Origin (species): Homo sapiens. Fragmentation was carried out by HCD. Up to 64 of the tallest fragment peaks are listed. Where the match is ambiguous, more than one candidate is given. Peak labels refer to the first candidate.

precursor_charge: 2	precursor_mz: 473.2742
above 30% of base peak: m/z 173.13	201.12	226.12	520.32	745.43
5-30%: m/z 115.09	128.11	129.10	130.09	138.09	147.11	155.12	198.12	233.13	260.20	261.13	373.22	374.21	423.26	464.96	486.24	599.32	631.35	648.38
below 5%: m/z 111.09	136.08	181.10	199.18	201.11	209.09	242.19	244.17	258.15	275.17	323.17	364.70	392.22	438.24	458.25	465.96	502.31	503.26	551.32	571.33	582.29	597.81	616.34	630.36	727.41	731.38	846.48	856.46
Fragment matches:
| m/z | ion |
|---|---|
| 129.10 | y1-H2O |
| 130.09 | y1-NH3 |
| 136.08 | Imm-Y |
| 147.11 | y1 |
| 173.13 | a2 |
| 198.12 | internal PQ-CO |
| 201.12 | b2 |
| 226.12 | internal PQ |
| 233.13 | internal PY-CO |
| 242.19 | y2-H2O |
| 260.20 | y2 |
| 261.13 | internal PY |
| 323.17 | internal PQP |
| 364.70 | y6-NH3^2 |
| 373.22 | y6^2 |
| 374.21 | internal PYL |
| 423.26 | y3 |
| 486.24 | internal PQPY |
| 502.31 | y4-H2O |
| 520.32 | y4 |
| 599.32 | internal PQPYL |
| 631.35 | y5-NH3 |
| 648.38 | y5 |
| 745.43 | y6 |
| 846.48 | y7 |
Peptide: VTPQPYLK [0.99]
Modified residues: none
Elemental formula: C45H72N10O12
Bond coverage: 7 of 7
Protein match: Transcriptional adapter 1 (TADA1, Q96BN2)
Organism: Homo sapiens
Residues the ladder does not order: none